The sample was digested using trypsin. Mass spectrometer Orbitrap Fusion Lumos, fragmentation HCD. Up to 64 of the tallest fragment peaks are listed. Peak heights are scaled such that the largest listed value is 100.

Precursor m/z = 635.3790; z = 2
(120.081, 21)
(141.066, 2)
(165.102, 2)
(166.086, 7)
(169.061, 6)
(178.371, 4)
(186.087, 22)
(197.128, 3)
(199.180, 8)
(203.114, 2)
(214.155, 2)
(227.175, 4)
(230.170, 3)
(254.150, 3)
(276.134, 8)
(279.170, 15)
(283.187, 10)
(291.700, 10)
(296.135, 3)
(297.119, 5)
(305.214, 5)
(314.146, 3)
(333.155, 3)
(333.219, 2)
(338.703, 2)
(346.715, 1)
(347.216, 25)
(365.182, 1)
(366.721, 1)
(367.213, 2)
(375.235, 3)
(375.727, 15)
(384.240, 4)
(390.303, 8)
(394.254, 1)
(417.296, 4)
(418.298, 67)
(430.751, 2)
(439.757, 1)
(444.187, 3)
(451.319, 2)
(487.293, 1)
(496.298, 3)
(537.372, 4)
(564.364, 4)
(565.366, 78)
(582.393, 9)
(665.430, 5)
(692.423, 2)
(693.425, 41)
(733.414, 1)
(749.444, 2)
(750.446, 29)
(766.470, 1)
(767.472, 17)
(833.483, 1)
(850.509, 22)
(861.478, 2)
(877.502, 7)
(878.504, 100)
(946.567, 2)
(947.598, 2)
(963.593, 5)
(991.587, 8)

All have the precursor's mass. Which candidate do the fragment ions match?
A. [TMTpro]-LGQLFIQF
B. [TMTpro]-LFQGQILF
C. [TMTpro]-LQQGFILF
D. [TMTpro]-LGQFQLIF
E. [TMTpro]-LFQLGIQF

It's B: [TMTpro]-LFQGQILF. The matched b and y ions number 2 for A, 8 for B, 5 for C, 6 for D and 4 for E.

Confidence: near certain, 99%
Ion assignments: 120.081 immonium F; 166.086 y1; 186.087 int(QG); 199.180 int(IL-CO); 227.175 int(IL); 276.134 int(FQ); 279.170 y2; 305.214 tag ion; 314.146 int(QGQ); 333.155 int(FQG); 390.303 a1; 418.298 b1; 537.372 a2; 565.366 b2; 665.430 a3; 693.425 b3; 733.414 b4-NH3; 750.446 b4; 850.509 a5; 861.478 b5-NH3; 878.504 b5; 963.593 a6; 991.587 b6